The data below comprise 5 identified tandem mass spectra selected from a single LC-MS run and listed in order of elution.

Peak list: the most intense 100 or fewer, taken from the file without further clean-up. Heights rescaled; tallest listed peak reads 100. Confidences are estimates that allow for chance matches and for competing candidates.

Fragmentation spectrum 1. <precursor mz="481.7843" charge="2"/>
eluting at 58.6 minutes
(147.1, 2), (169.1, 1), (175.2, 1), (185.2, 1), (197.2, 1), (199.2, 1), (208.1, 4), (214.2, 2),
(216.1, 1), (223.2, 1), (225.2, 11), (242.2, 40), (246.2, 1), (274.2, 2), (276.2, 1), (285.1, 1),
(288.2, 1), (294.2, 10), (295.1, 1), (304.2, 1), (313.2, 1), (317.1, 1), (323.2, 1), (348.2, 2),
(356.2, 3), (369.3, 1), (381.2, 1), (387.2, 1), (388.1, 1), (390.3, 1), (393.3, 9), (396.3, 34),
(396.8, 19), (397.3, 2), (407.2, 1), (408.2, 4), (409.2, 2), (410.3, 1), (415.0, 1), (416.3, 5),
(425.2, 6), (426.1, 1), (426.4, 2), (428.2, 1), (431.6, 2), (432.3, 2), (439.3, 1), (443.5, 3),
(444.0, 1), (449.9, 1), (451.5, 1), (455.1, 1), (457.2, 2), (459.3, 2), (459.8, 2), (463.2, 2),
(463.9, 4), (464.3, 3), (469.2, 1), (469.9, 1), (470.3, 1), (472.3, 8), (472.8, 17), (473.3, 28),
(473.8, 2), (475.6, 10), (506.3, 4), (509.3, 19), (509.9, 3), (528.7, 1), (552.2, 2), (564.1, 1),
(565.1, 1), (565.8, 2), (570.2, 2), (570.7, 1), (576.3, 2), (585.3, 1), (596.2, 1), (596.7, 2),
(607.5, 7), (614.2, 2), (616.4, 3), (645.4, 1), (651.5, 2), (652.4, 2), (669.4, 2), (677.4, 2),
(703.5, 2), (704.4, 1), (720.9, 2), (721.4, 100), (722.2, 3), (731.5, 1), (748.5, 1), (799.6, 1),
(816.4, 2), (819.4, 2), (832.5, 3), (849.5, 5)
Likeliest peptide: LQNTIVFK (99%)
Chemical formula: C45H75N11O12
Intensity explained: 47%
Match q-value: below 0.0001
Protein: Uncharacterized protein (AB1Y20_002799, A0AB34JA02)
Residues: 1267-1274
Fragment matches: 721.4 (y6), 242.2 (b2), 472.8 (prec-H2O^2), 225.2 (b2-NH3), 294.2 (y2), 393.3 (y3), 607.5 (y5), 425.2 (y7^2), 849.5 (y7), 506.3 (y4), 356.2 (b3), 832.5 (y7-NH3), 703.5 (y6-H2O), 669.4 (b6), 651.5 (b6-H2O)

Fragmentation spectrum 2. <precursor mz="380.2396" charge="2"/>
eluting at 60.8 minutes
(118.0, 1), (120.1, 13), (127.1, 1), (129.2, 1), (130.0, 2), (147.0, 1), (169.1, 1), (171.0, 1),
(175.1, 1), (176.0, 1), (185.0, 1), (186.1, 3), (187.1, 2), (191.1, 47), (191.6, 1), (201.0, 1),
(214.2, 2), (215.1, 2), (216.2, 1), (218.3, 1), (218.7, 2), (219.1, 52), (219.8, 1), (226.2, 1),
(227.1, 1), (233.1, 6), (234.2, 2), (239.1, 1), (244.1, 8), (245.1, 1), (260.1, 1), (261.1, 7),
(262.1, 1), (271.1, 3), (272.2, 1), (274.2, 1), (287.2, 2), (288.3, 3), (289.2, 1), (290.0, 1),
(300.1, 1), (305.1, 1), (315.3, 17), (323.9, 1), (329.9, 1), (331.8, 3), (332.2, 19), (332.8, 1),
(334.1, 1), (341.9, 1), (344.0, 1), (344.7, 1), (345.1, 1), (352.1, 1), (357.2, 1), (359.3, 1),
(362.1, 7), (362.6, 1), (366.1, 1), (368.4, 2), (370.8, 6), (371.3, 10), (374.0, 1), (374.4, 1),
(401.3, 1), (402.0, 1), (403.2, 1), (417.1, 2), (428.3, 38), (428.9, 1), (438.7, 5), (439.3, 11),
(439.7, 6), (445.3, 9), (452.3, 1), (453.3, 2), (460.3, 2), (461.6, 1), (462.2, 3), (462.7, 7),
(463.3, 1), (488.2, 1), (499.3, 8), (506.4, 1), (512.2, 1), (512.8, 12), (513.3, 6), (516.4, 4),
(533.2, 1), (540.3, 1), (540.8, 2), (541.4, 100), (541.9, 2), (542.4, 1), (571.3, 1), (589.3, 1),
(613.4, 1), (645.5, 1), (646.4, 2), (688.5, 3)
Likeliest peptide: AFILAPK (99%)
Chemical formula: C38H62N8O8
Intensity explained: 65%
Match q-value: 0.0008
Protein: V-type proton ATPase subunit C (AB1Y20_008614, A0AB34ITP9)
Residues: 318-324
Fragment matches: 541.4 (y5), 219.1 (b2), 191.1 (a2), 428.3 (y4), 332.2 (b3), 315.3 (y3), 120.1 (imm(F)), 371.3 (prec-H2O^2), 445.3 (b4), 244.1 (y2), 516.4 (b5), 688.5 (y6)

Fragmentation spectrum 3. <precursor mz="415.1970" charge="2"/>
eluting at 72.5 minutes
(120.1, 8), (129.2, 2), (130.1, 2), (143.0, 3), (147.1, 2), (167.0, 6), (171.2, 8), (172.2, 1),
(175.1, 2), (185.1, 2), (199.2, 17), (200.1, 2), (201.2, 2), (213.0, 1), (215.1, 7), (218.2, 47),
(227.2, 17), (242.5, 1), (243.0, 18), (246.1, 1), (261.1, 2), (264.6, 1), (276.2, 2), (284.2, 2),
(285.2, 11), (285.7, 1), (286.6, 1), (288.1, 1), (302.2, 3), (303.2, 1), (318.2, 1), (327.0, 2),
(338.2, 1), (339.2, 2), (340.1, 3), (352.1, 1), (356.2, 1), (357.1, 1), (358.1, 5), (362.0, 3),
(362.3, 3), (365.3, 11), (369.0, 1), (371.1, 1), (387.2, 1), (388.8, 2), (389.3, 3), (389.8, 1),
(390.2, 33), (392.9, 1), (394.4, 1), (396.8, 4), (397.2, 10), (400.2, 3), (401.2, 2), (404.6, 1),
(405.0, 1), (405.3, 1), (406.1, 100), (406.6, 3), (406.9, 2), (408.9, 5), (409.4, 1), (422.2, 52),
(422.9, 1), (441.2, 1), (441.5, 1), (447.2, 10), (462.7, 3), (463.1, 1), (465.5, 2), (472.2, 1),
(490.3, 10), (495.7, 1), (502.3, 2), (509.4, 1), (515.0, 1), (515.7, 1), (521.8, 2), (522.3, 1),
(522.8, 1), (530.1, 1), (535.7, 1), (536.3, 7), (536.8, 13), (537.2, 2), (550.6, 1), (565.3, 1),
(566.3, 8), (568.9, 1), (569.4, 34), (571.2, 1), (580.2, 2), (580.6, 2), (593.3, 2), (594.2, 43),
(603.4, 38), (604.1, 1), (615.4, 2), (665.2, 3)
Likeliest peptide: EMFGFAK (98%)
Chemical formula: C39H56N8O10S
Intensity explained: 58%
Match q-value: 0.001
Protein: AAA+ ATPase domain-containing protein (AB1Y20_019606, A0AB34JUY0)
Residues: 228-234
Fragment matches: 406.1 (prec-H2O^2), 422.2 (y4), 218.2 (y2), 594.2 (b5-H2O), 569.4 (y5), 390.2 (b3-H2O), 243.0 (b2-H2O), 365.3 (y3), 285.2 (y5^2), 447.2 (b4-H2O), 120.1 (imm(F)), 665.2 (b6-H2O), 129.2 (y1-H2O), 147.1 (y1)

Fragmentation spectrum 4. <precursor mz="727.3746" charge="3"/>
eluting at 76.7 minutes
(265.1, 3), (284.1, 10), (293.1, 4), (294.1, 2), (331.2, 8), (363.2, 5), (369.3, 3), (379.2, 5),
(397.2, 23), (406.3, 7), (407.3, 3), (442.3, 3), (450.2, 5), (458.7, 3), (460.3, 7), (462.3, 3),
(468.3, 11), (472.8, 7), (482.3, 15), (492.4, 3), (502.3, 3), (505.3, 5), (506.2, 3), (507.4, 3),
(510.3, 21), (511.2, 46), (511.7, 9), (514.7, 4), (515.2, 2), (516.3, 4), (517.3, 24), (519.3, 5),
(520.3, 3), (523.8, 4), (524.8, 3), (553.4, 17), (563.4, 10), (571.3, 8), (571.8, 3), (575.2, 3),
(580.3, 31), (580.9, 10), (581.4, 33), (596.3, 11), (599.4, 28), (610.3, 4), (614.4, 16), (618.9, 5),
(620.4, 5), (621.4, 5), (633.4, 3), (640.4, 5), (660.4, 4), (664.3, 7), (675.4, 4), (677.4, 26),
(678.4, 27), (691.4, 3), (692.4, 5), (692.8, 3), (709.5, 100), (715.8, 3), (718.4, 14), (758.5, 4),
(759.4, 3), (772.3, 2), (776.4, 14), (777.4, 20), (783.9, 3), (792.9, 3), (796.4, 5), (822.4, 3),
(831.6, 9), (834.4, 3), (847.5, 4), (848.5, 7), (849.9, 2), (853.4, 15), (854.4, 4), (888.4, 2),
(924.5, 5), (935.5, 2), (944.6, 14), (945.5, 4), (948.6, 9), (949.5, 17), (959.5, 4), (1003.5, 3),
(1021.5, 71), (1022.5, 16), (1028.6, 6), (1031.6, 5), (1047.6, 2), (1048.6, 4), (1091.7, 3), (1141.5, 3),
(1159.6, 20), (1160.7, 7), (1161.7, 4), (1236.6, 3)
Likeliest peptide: GGGPQHLALLSQPAGSINGSYR (99%)
Chemical formula: C94H150N30O30
Intensity explained: 48%
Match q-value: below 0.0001
Protein: phosphoenolpyruvate carboxylase (AB1Y20_013305, A0AB34IN59)
Residues: 645-666
Fragment matches: 709.5 (y6), 1021.5 (y10), 511.2 (y10^2), 580.3 (b12^2), 517.3 (b6-NH3), 397.2 (b5), 1159.6 (b12), 1022.5 (y10 M+1), 853.4 (y8), 482.3 (y4), 944.6 (b10), 718.4 (b8), 596.3 (y5), 831.6 (b9), 571.3 (b12-H2O^2), 1160.7 (b12 M+1), 924.5 (y9), 1031.6 (b11), 796.4 (y7), 618.9 (y12^2), 379.2 (b5-H2O), 675.4 (y13^2), 854.4 (y8 M+1), 945.5 (b10 M+1), 691.4 (y6-H2O), 1236.6 (y12)

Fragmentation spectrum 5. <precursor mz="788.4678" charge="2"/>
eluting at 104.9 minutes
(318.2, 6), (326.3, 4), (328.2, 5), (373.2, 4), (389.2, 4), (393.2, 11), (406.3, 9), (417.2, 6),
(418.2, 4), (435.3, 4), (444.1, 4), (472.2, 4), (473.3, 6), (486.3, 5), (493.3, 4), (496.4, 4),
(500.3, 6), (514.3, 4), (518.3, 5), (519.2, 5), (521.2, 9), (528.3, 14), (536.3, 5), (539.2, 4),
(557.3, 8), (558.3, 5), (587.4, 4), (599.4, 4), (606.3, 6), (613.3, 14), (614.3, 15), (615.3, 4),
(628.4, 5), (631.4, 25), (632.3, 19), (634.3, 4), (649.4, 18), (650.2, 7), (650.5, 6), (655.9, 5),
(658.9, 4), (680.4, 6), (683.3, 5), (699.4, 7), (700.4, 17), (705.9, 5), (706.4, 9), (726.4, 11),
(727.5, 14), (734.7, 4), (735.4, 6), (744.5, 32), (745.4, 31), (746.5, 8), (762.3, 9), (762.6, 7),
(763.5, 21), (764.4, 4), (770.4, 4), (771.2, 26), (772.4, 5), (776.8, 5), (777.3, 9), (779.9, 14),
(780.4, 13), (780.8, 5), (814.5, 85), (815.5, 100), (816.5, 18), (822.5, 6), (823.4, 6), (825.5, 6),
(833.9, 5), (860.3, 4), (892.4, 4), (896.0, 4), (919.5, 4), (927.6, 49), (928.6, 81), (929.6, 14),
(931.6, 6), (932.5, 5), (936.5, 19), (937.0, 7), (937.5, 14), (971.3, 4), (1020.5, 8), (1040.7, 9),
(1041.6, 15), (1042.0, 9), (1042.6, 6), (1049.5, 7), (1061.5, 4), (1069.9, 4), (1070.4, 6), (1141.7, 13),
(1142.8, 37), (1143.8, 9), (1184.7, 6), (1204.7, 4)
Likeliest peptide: FTSVTILPSSAVLLK (90%)
Chemical formula: C74H126N16O21
Intensity explained: 36%
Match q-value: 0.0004
Protein: phosphoribosylformylglycinamidine synthase (AB1Y20_008975, A0AB34K323)
Residues: 1188-1202
Fragment matches: 814.5 (y8), 928.6 (b9-H2O), 927.6 (y9), 744.5 (b7-H2O), 631.4 (b6-H2O), 649.4 (b6), 700.4 (y7-NH3), 613.3 (y6-NH3), 929.6 (b9-H2O M+1), 1141.7 (y11), 1040.7 (y10), 762.3 (b7), 650.2 (b6 M+1), 699.4 (y7-H2O), 417.2 (b4-H2O), 318.2 (b3-H2O), 536.3 (b5), 518.3 (b5-H2O), 373.2 (y3), 472.2 (y4), 435.3 (b4)

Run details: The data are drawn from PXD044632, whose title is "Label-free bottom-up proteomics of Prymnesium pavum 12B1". The sample was taken from Prymnesium parvum. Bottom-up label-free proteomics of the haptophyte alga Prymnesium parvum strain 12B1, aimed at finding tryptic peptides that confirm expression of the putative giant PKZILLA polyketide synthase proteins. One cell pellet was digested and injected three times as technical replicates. The sample: strain: 12B1; material: lyophilized cell pellet; extract: tryptic peptides (urea/SDS lysate). Proteolytic enzyme: trypsin. Instrument used: Orbitrap Fusion. Fragmentation used: CID. Fragments were measured at unit resolution, so match them within 0.5 m/z.